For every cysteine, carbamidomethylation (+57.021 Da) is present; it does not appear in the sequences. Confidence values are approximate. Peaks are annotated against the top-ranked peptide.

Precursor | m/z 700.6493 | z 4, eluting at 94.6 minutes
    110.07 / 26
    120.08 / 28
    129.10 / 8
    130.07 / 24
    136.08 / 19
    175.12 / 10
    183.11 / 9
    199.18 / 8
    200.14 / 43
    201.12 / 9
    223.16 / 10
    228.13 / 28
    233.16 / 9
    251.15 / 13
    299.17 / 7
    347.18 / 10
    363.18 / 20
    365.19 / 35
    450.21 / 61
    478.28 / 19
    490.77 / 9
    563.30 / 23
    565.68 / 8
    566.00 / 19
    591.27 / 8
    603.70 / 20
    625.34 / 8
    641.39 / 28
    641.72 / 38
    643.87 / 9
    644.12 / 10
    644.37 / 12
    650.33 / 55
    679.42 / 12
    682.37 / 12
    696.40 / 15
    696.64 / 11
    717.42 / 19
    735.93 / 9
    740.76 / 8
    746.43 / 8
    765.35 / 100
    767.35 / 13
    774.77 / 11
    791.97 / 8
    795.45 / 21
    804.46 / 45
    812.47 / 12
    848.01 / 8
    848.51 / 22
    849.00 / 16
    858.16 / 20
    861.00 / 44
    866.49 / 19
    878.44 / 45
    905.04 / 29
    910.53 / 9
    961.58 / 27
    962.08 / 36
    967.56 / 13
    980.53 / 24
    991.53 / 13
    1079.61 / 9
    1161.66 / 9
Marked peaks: 175.12 y(1) +R | 363.18 y(3) +GM | 450.21 y(4) +S | 563.30 y(5) +L | 650.33 y(6) +S | 765.35 y(7) +D | 878.44 y(8) +L | 991.53 y(9) +L | 735.93 y(13)^2 | 804.46 y(14)^2 +H | 861.00 y(15)^2 +L | 910.53 y(16)^2 +V | 967.56 y(17)^2 +N | 1161.66 y(21)^2 | 774.77 y(21)^3 | 812.47 y(22)^3 +I | 858.16 y(23)^3 +H | 643.87 y(23)^4 | 228.13 b(2) +NI | 365.19 b(3) +H | 478.28 b(4) +I | 625.34 b(5) +F | 682.37 b(6) +G | 795.45 b(7) +L | 866.49 b(8) +A | 980.53 b(9) +N | 490.77 b(9)^2 | 1079.61 b(10) +V | 566.00 b(15)^3 | 905.04 b(16)^2 +I | 603.70 b(16)^3 | 961.58 b(17)^2 +L | 641.39 b(17)^3 | 717.42 b(19)^3 +LD | 746.43 b(20)^3 +S | 347.18 b(3)-H2O | 200.14 a(2) | 696.40 prec-NH3^4 | 183.11 int(SL-H2O) | 201.12 int(SL) | 223.16 int(IH-CO) | 251.15 int(IH) | 299.17 int(LAN) | 110.07 immonium H | 120.08 immonium F | 641.72 b(17)^3+i | 644.12 y(23)^4+i | 644.37 y(23)^4+2i | 696.64 prec-NH3^4+i | 962.08 b(17)^2+i
Suggested sequence: NIHIFGLANVLHRPIILLDSLSGMR, probability 0.99
Calculated monoisotopic mass: 2798.5742 Da
Intensity explained: 87%
Protein: Deubiquitinating protein VCPIP1 (VCPIP1, Q96JH7)
Location: 289-313
Species: Homo sapiens

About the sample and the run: Sample species: Homo sapiens. The proteins were cleaved with trypsin. Fragmentation by HCD.